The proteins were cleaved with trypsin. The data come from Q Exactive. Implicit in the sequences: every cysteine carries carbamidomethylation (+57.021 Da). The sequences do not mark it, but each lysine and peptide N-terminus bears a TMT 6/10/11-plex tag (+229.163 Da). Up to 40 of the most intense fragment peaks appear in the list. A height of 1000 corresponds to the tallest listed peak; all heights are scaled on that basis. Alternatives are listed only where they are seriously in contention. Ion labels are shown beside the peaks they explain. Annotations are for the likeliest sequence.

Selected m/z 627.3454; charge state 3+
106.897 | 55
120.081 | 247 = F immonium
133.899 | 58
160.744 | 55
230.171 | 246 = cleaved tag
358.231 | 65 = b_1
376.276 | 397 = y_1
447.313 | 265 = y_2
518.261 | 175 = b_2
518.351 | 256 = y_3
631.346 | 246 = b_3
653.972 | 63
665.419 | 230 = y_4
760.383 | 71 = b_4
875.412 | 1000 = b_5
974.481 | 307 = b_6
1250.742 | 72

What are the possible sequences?
QCIEDVIQFAAK (99%)

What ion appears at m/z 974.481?
The signal at m/z 974.481 corresponds to b_6, namely the first 6 residues (QCIEDV), charge 1+.

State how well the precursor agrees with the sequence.
We calculate m/z 627.3499, so the error is -7.2 ppm.

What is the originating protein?
Alanine aminotransferase 2-like (gpt2l, Q6NYL5), residues 306 to 317; it is shared, with other genes numbering 1.

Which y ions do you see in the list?
y1, y2, y3 and y4.